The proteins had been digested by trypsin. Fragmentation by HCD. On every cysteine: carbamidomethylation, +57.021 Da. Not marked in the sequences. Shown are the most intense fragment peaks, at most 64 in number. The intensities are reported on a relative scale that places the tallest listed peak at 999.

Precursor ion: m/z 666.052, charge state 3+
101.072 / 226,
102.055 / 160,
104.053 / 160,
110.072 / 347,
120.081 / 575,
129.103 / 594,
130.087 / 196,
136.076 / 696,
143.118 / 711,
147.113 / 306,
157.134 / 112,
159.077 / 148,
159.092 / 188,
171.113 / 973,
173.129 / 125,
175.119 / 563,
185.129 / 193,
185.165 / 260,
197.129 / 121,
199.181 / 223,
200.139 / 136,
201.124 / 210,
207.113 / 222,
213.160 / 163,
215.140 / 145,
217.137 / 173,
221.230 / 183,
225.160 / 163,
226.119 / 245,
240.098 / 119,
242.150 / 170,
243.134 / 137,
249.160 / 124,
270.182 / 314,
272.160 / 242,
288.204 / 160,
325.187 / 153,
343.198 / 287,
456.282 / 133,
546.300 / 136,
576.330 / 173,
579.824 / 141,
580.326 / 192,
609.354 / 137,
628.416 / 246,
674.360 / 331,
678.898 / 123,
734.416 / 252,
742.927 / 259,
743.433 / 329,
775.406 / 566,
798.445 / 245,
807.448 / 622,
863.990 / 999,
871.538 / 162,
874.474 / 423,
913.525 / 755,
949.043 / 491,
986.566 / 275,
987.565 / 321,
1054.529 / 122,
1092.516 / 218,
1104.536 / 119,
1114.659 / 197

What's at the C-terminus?
R, arginine.

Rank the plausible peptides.
VAVLEQEIKDKDQLVLR
Conf.: 99%
Other possibilities: nothing close

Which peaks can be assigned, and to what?
| m/z | ion |
|---|---|
| 101.072 | Q immonium |
| 102.055 | E immonium |
| 143.118 | a2 |
| 171.113 | b2 |
| 175.119 | y1 |
| 185.165 | int. VL-CO |
| 213.160 | int. VL |
| 215.140 | int. LE-CO |
| 242.150 | int. QL |
| 243.134 | int. LE |
| 270.182 | b3 |
| 288.204 | y2 |
| 576.330 | y14 3+ |
| 609.354 | y15 3+ |
| 628.416 | y5 |
| 678.898 | y11 2+ |
| 734.416 | y12-NH3 2+ |
| 742.927 | y12 2+ |
| 743.433 | y12 2+ 13C |
| 798.445 | y13-H2O 2+ |
| 807.448 | y13 2+ |
| 863.990 | y14 2+ |
| 871.538 | y7 |
| 913.525 | y15 2+ |
| 949.043 | y16 2+ |
| 986.566 | y8 |
| 987.565 | y8 13C |
| 1114.659 | y9 |